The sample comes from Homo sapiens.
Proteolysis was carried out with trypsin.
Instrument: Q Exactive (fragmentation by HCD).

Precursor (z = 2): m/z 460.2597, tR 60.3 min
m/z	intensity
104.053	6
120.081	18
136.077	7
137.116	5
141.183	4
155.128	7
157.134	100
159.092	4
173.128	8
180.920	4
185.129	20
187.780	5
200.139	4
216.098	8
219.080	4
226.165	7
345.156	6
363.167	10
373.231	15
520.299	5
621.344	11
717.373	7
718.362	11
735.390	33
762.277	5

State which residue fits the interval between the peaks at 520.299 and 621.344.
The spacing comes out at 101.045. That corresponds to threonine (T), residue mass 101.048.

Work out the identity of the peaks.
155.128 [y1 +K[Label:13C(6)15N(2)]], 226.165 [y2 +A], 373.231 [y3 +F], 520.299 [y4 +F], 621.344 [y5 +T], 735.390 [y6 +N], 185.129 [b2 +AI], 137.116 [y1-H2O], 717.373 [y6-H2O], 718.362 [y6-NH3], 157.134 [a2], 216.098 [int. NT], 345.156 [int. NTF-H2O], 363.167 [int. NTF], 120.081 [Imm-F]

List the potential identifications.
{"AINTFFAK[Label:13C(6)15N(2)]": "firm, 99%"}

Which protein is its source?
La-related protein 4 (LARP4, Q71RC2), residues 273 to 280.